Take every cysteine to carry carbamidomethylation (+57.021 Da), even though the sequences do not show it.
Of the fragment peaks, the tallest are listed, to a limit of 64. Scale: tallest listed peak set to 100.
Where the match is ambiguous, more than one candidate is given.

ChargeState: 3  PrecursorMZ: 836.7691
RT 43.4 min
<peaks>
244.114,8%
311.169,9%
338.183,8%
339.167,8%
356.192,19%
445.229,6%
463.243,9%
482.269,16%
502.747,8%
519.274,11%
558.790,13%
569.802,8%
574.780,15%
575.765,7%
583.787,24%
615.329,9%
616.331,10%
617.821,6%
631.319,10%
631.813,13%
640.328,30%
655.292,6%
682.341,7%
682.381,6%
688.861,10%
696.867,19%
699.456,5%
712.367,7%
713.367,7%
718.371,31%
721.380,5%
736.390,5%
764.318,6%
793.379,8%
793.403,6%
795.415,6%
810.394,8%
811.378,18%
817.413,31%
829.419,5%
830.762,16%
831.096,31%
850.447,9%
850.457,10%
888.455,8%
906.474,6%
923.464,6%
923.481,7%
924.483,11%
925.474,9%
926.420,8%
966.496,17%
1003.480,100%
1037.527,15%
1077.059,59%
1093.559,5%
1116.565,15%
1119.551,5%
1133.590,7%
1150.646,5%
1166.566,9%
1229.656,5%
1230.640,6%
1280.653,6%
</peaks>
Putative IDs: {"QNIPDELLNEILIN[+0.9840]ATYAPTHK": 0.99}
Monoisotopic mass: 2507.2908 Da
Error: -2.1 ppm
Share of listed intensity explained: 54%
Neutral mass: 2507.285 Da
Order not fixed by the main ion series: Q1-N2, P4-L7, T16-A18, P19-K22
Marked peaks: b3-H2O 338.183 | b3-NH3 339.167 | b3 356.192 | y4 482.269 | y10^2 558.790 | y11^2 615.329 | int(PDELLN) 682.341 | y19^3 718.371 | y13^2 736.390 | b7-NH3 793.379 | y14^2 793.403 | b7 810.394 | y7 817.413 | parent-H2O^3 830.762 | parent-NH3^3 831.096 | y8 888.455 | b8 923.481 | y9 1003.480 | b9 1037.527 | y19^2 1077.059 | y10 1116.565 | y20^2 1133.590 | b10 1166.566 | y11 1229.656

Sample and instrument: Organism of origin: Flavobacterium sp. F52. The peptides result from digestion with trypsin. These spectra were measured on Orbitrap Fusion.